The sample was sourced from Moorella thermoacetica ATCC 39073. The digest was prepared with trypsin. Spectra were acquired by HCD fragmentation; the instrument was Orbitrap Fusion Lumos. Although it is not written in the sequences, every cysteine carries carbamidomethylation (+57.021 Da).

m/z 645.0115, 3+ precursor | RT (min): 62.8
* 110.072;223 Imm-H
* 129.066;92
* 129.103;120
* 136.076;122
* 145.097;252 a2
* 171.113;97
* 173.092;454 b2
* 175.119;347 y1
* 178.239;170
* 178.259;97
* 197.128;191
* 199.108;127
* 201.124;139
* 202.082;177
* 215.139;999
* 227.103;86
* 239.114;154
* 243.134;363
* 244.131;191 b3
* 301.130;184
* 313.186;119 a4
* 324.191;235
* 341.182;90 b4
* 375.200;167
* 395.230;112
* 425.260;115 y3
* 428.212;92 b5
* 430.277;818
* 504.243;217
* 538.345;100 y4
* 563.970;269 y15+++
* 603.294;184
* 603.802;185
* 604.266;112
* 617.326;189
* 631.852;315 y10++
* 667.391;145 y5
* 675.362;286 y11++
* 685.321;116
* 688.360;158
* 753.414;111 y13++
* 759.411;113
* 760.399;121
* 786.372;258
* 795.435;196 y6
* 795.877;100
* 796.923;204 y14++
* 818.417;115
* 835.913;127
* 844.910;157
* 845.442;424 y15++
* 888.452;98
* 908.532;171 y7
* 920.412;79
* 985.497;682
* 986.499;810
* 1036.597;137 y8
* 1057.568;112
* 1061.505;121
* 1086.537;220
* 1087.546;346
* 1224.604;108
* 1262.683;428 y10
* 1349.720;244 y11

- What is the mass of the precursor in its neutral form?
  Evaluating 3 × (m/z − 1.00728) gives 1932.013 Da.

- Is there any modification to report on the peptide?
  No, none to report.

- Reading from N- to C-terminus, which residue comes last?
  Arginine (R)

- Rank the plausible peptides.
  TAAPSGVSPEQLQELHLR
Assignment confidence: confident